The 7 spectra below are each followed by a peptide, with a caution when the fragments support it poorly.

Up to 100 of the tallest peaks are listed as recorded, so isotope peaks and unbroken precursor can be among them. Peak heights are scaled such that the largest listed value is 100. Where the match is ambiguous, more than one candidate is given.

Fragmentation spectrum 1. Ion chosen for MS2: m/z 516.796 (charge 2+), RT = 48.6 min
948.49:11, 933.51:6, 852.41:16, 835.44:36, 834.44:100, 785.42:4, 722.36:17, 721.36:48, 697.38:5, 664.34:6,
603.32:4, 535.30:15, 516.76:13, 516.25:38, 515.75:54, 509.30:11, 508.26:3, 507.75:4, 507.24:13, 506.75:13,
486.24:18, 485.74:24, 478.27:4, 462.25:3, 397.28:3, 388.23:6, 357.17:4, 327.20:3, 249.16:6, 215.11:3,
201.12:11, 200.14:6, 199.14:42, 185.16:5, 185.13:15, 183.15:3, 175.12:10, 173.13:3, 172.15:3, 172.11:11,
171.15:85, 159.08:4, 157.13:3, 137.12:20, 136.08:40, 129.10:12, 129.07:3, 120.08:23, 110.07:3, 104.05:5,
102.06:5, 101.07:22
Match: no peptide assigned

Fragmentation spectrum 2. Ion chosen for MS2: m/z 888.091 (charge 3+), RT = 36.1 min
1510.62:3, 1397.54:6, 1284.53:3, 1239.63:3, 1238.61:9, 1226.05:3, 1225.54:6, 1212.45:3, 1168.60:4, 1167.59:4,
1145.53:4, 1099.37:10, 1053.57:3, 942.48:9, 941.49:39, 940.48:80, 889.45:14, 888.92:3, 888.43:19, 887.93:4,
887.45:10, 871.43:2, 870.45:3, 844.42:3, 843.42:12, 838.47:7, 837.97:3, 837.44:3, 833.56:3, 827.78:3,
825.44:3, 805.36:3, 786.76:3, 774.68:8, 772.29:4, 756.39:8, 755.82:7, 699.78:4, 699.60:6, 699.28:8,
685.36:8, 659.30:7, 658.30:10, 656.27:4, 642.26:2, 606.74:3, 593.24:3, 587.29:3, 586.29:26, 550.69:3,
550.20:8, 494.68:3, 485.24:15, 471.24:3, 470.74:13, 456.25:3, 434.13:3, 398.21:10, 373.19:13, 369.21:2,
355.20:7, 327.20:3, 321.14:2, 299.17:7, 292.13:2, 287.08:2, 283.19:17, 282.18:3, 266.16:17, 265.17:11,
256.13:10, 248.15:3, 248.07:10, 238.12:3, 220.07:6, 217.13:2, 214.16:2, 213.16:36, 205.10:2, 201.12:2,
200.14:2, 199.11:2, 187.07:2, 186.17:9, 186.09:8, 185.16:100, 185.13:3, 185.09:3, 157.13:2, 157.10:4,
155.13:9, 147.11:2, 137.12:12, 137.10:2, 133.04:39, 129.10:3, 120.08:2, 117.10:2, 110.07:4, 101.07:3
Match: LVC[Carbamidomethyl]SGENDNHGQIANLPSAVTSDQK[Label:13C(6)15N(2)] (confidence 99%)
Share of listed intensity explained: 71%; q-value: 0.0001; Taxon: Homo sapiens; Residues the ladder does not order: L1-V2, S4-N9, H10-Q12, I13-A14
Ion assignments: y1 155.13, y2 283.19, y3 398.21, y4 485.24, y5 586.29, y6 685.36, y7 756.39, y8 843.42, y9 940.48, y9^2 470.74, y10 1053.57, y11 1167.59, y16^2 837.44, y22^2 1145.53, y23^2 1225.54, b2 213.16, b3 373.19, b12^2 656.27, b15^2 805.36, y1-18 137.12, y2-18 265.17, y2-17 266.16, a2 185.16, internal PS-28 157.10, internal IA-28 157.13, internal PS 185.09, internal IA 185.13, internal GQ 186.09, internal GE 187.07, internal VT 201.12, internal C[Carbamidomethyl]S-28 220.07, internal PSA-18 238.12, internal C[Carbamidomethyl]S 248.07, internal PSA 256.13, internal GQI 299.17, internal PSAV 355.20, internal LPSA 369.21, internal C[Carbamidomethyl]SGE 434.13, internal PSAVT 456.25, imm Q 101.07, imm H 110.07, imm C(cam) 133.04, a2+i 186.17, y9^2+i 471.24, y8+i 844.42, y9+i 941.49, y11+i 1168.60

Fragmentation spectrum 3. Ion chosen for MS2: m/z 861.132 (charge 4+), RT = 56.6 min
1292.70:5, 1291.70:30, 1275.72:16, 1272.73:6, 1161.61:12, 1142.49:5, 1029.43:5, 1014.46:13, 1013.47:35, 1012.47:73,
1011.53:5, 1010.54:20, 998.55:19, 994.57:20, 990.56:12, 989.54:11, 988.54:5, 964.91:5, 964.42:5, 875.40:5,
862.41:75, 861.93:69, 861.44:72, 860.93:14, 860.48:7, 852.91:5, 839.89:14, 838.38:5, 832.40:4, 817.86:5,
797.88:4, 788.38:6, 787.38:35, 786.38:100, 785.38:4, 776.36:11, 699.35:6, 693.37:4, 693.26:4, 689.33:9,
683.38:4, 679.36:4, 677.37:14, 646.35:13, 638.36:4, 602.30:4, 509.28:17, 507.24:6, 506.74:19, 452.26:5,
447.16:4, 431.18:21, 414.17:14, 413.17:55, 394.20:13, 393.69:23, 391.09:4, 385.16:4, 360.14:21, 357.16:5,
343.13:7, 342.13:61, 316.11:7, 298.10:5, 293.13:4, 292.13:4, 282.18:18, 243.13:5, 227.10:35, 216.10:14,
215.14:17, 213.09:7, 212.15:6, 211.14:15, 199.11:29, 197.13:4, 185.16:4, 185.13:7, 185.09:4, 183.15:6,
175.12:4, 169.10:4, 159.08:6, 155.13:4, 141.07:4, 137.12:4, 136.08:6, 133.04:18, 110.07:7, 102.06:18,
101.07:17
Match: ELC[Carbamidomethyl]DDEK[Label:13C(6)15N(2)]EFIHFPVC[Carbamidomethyl]EGTSQPEPSC[Carbamidomethyl]SAVR[Label:13C(6)15N(4)] (confidence 90%)
Share of listed intensity explained: 32%; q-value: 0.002; Taxon: Homo sapiens; Residues the ladder does not order: E1-L2, C3-C15, E16-Q20, P21-E22, C25-V28
Ion assignments: y1 185.13, y5 602.30, y6 689.33, y7 786.38, y7^2 393.69, y9 1012.47, y9^2 506.74, b2 243.13, b15^2 964.42, b3-18 385.16, b14-18^2 875.40, b19-18^2 1142.49, a1 102.06, a2 215.14, internal PVC[Carbamidomethyl] 357.16, internal C[Carbamidomethyl]DD 391.09, imm Q 101.07, imm H 110.07, imm C(cam) 133.04, y7^2+i 394.20, y9^2+i 507.24, y7+i 787.38, y7+2i 788.38, y9+i 1013.47

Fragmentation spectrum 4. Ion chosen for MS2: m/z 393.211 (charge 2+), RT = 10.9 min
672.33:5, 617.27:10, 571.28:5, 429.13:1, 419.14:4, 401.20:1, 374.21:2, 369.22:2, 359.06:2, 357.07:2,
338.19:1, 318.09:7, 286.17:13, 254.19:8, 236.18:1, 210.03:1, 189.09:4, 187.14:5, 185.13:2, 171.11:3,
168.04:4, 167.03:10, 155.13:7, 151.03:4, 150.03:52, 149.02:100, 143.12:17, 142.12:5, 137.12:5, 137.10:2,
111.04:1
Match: LTSDDVK[Label:13C(6)15N(2)] (confidence 90%)
Share of listed intensity explained: 13%; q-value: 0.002; Residues the ladder does not order: S3-D4
Ion assignments: y1 155.13, y2 254.19, y3 369.22, y5 571.28, y6 672.33, y1-18 137.12, y2-18 236.18, a2 187.14

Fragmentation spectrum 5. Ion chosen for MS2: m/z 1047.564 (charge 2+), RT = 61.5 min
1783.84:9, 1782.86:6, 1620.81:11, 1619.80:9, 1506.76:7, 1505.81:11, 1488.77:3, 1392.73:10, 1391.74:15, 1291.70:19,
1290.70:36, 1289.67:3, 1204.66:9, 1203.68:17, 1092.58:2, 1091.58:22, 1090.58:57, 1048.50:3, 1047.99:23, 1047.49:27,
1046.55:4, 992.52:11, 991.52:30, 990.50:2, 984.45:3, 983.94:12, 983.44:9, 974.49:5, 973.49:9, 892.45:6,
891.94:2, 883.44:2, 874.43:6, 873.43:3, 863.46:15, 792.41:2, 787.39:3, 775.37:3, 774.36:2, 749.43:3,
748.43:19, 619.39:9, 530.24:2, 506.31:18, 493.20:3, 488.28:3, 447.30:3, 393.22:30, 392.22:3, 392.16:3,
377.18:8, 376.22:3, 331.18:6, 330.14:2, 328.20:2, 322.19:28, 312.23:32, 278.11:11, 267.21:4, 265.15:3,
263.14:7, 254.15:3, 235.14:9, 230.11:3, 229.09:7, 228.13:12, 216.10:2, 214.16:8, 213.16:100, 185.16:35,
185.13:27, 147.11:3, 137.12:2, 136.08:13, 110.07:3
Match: VLVYNNTSIVQDEILAHR[Label:13C(6)15N(4)] (confidence 99%)
Share of listed intensity explained: 74%; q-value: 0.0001; Taxon: Homo sapiens; Residues the ladder does not order: V1-L2, Y4-N5
Ion assignments: y1 185.13, y2 322.19, y3 393.22, y4 506.31, y5 619.39, y6 748.43, y7 863.46, y8 991.52, y9 1090.58, y10 1203.68, y11 1290.70, y12 1391.74, y13 1505.81, b2 213.16, b3 312.23, y13-17 1488.77, y15-17^2 883.44, b7-17 787.39, b8-17 874.43, a2 185.16, internal NT 216.10, internal VQ 228.13, internal NN 229.09, internal VY-28 235.14, internal VY 263.14, internal YN 278.11, internal NNT 330.14, internal LVY 376.22, internal VYN 377.18, internal YNN 392.16, internal YNNT 493.20, imm H 110.07, imm Y 136.08, b2+i 214.16, y6+i 749.43, y8+i 992.52, y9+i 1091.58, y11+i 1291.70

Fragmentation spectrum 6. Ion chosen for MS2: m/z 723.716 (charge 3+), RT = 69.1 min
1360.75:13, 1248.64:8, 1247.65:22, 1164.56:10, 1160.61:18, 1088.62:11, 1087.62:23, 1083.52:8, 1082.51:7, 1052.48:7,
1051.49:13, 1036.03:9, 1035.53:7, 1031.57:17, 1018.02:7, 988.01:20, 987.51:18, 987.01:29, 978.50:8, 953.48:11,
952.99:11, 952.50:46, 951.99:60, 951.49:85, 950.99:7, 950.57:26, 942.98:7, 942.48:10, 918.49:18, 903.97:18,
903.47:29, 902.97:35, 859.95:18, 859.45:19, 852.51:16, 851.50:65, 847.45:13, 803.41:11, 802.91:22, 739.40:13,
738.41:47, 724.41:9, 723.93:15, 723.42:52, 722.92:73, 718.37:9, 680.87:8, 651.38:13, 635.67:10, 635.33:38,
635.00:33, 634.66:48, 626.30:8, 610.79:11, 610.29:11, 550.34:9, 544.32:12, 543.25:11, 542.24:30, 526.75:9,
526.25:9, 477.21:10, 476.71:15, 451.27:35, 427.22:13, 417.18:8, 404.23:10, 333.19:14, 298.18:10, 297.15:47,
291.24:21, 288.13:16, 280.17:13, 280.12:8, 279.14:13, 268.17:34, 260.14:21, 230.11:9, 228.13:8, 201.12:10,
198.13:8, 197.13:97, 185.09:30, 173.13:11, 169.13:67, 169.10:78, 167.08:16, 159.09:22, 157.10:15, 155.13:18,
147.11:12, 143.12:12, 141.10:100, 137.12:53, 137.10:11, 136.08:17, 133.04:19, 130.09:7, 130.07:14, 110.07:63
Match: VPAPSIEDIC[Carbamidomethyl]HVLSTVC[Carbamidomethyl]K[Label:13C(6)15N(2)]K[Label:13C(6)15N(2)] (confidence 99%)
Share of listed intensity explained: 74%; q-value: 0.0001; Taxon: Homo sapiens; Residues the ladder does not order: E7-D8
Ion assignments: y1 155.13, y2 291.24, y3 451.27, y4 550.34, y5 651.38, y6 738.41, y7 851.50, y8 950.57, y9 1087.62, y9^2 544.32, y10 1247.65, y11 1360.75, y11^2 680.87, y13^2 802.91, y14^2 859.45, y15^2 902.97, y16^2 951.49, y16^3 634.66, y17^2 987.01, y18^2 1035.53, b2 197.13, b3 268.17, b10 1082.51, b11^2 610.29, y1-18 137.12, y16-18^2 942.48, y17-17^2 978.50, a2 169.13, internal PA-28 141.10, internal PS-28 157.10, internal PS-18 167.08, internal PA 169.10, internal SI-28 173.13, internal PS 185.09, internal SI 201.12, internal PSI-18 280.17, internal C[Carbamidomethyl]K[Label:13C(6)15N(2)] 297.15, internal PSI 298.18, internal PSIED 542.24, imm H 110.07, imm C(cam) 133.04, b2+i 198.13, internal PSIED+i 543.25, b11^2+i 610.79, y16^3+i 635.00, y16^3+2i 635.33, y16^3+3i 635.67, y13^2+i 803.41, y7+i 852.51, y14^2+i 859.95, y15^2+i 903.47, y15^2+2i 903.97, y16-18^2+i 942.98, y16^2+i 951.99, y16^2+2i 952.50, y17^2+i 987.51, y17^2+2i 988.01, y18^2+i 1036.03, b10+i 1083.52, y9+i 1088.62

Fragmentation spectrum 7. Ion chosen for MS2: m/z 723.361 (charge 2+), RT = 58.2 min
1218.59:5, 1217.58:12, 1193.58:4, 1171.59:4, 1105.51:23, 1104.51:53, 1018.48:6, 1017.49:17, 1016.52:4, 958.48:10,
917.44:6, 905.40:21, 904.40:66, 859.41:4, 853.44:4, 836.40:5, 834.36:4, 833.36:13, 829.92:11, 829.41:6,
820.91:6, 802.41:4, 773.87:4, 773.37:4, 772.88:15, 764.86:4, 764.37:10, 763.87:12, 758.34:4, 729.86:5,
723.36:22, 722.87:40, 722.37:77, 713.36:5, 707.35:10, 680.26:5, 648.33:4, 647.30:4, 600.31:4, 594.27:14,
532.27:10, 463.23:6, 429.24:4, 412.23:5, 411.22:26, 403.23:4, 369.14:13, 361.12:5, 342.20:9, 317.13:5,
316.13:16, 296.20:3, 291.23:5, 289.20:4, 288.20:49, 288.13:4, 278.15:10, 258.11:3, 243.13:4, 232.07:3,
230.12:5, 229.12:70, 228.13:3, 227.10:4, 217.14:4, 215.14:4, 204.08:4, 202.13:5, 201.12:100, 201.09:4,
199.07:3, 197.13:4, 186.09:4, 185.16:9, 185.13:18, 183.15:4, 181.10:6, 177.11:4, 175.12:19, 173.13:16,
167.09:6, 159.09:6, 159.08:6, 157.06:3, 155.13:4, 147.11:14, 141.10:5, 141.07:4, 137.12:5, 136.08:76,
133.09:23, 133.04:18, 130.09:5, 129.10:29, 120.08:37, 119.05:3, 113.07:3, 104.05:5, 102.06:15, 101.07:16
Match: DIISIAE[Carbamidomethyl]DEDLR (confidence 70%) or DIISIAED[Carbamidomethyl]EDLR (confidence 5%)
The fragments leave the site open.
Ion assignments, taking the likeliest candidate: y1 175.12, y2 288.20, y3 403.23, y4 532.27, y5 647.30, y6 833.36, y7 904.40, y8 1017.49, y9 1104.51, b2 229.12, b3 342.20, b4 429.24, b4-18 411.22, a2 201.12, precursor^2 723.36, internal IA 185.13, internal AE[Carbamidomethyl] 258.11, imm E 102.06, a2+i 202.13, y2+i 289.20, b4-18+i 412.23, y6+i 834.36, y7+i 905.40

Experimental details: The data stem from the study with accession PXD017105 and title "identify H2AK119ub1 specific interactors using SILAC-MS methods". Sample organism: Homo sapiens. Experimental condition: strain: HEK293T; material: nuclear extract pull-down; extract: mononucleosome pull-down, in-gel digest; bait: H2AK119ub1 mononucleosome and unmodified H2A mononucleosome mixed. Peptides were generated by digestion with trypsin. Peptides were fragmented with HCD and the spectra were recorded on Q Exactive.